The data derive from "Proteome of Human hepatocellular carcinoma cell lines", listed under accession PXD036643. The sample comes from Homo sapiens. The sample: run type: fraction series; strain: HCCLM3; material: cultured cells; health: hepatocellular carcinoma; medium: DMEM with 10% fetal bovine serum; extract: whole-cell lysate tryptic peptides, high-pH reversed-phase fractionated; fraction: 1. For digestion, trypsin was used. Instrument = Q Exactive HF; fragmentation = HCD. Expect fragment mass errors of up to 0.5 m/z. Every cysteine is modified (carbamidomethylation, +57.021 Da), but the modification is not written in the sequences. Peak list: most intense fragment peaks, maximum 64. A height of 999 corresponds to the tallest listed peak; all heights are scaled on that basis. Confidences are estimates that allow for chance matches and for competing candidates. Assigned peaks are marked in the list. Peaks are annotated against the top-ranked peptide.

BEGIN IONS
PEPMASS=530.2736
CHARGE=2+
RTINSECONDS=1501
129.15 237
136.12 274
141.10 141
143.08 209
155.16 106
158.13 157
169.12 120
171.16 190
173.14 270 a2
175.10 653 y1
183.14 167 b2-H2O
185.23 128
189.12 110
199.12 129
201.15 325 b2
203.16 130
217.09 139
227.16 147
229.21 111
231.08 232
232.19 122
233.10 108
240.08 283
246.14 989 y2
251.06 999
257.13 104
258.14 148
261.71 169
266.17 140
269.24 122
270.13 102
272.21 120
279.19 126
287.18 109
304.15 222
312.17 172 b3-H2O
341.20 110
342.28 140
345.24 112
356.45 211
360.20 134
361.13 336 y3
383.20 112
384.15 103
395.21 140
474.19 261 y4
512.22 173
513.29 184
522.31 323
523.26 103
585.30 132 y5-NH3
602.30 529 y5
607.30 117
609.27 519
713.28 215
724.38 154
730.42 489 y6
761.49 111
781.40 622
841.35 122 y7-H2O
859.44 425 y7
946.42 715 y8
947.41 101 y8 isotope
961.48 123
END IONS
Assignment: LSEQQLDAR (0.99)
Elemental formula: C43H74N14O17; Calculated mass: 1058.5356 Da; Intensity explained: 38%; From protein: Sorting nexin-27 (SNX27, Q96L92); Organism: Homo sapiens; Neutral mass: 1058.533 Da; Cleavage: one end was not made by the enzyme; Order not fixed by the main ion series: none